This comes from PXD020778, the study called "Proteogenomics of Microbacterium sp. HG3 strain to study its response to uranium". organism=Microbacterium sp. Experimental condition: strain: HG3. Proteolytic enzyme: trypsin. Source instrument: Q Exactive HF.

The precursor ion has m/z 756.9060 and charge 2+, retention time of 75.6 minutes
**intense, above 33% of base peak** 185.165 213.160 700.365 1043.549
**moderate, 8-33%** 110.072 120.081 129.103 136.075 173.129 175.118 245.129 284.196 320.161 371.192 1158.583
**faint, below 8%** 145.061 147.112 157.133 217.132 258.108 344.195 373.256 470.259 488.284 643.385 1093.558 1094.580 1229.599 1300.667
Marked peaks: 175.118 is y1 +R, 373.256 is y3 +VV, 488.284 is y4 +D, 700.365 is y6 +PD, 1043.549 is y9 +PFV, 1158.583 is y10 +D, 1229.599 is y11 +A, 1300.667 is y12 +A, 213.160 is b2 +VL, 284.196 is b3 +A, 470.259 is b5 +AD, 185.165 is a2, 217.132 is internal PF-CO, 245.129 is internal PF, 258.108 is internal AAD, 344.195 is internal PFV, 371.192 is internal LAAD, 120.081 is imm F
Top hit: VLAADPFVPDDVVR
Certainty: 99%
Other contenders: -
Modified residues: none
Formula: C69H109N17O21
Precursor mass error: -0.6 ppm
Cleavages seen: 8 of 13
Residues the ladder does not order: V1-L2, P6-V8, P9-D10